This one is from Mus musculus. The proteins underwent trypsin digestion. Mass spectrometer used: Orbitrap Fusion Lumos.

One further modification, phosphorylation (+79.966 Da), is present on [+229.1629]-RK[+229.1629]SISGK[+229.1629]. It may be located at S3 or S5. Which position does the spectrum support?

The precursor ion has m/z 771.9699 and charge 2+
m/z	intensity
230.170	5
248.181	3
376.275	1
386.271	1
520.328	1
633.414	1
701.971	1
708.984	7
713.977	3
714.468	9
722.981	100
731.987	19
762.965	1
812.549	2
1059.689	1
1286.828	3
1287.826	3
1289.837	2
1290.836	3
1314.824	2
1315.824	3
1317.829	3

The modification lies on S3, hence [+229.1629]-RK[+229.1629]S[+79.9663]ISGK[+229.1629]. There is a fit between y3 at 520.328 and y4 at 633.414 and S3, and none between y3 at 520.328 and y4 at 633.414 and S5.

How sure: secure
Peak assignments:
ion	m/z
prec-H3PO4++	722.981
intact tag	230.170
b3-H3PO4	812.549
y4	633.414
y3	520.328
prec-H2O++	762.965
b1	386.271
y6-H3PO4	1059.689
y1	376.275